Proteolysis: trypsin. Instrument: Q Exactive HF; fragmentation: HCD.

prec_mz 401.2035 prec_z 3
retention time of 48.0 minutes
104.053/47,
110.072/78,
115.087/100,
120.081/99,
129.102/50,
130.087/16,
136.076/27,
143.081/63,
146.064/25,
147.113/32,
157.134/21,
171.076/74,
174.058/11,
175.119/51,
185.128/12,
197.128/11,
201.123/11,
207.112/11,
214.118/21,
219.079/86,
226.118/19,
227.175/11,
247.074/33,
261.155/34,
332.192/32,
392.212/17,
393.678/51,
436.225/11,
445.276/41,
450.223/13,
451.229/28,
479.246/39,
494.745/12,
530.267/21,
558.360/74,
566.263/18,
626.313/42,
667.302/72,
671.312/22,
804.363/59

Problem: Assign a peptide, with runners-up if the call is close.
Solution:
1. AAAAIHTDFER - 0.99

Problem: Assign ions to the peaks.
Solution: imm. H = 110.072, a2 = 115.087, imm. F = 120.081, b2 = 143.081, internal AI-CO = 157.134, y1 = 175.119, internal AI = 185.128, b3 = 214.118, y3^2 = 226.118, y6-H2O^2 = 393.678, y7-H2O^2 = 450.223, y3 = 451.229, y8^2 = 494.745, y9^2 = 530.267, y5 = 667.302, y6 = 804.363

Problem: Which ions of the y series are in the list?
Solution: y1, y3, y5, y6, y8 and y9.

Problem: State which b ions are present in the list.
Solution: b2 and b3.

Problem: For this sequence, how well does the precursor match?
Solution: The theoretical m/z is 401.2035, which gives an error of -0.1 ppm.

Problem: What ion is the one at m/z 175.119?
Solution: That's y1 at m/z 175.119, in other words the last residue (R), charge 1+.